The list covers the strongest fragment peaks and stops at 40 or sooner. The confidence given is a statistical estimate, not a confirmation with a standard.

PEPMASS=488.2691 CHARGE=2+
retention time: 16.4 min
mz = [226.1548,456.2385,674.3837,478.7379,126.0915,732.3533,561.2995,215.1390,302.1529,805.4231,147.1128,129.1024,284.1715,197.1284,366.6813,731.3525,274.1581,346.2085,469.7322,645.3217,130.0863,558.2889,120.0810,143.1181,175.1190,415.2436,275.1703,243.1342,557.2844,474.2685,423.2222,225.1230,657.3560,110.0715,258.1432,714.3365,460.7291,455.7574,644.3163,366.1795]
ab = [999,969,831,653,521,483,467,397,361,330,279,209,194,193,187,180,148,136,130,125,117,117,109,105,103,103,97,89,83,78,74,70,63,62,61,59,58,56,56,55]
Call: (ac)-KMISQAQK
Chance of being right: 70%
Other candidates: K(ac)MISQAQK (confidence 20%)
Observed mass: 974.524 Da
Fragment matches under the best match:
mz,ion
674.3837,y6
561.2995,y5
302.1529,b2
805.4231,y7
147.1128,y1
129.1024,y1-H2O
274.1581,a2
346.2085,y3
130.0863,y1-NH3
143.1181,a1
275.1703,y2
474.2685,y4
657.3560,y6-NH3
258.1432,y2-NH3

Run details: Sample details: run type: standard; material: synthetic tryptic peptide pool. Which instrument and fragmentation? Orbitrap Fusion ETD and HCD. Sample: chemically synthesised peptides.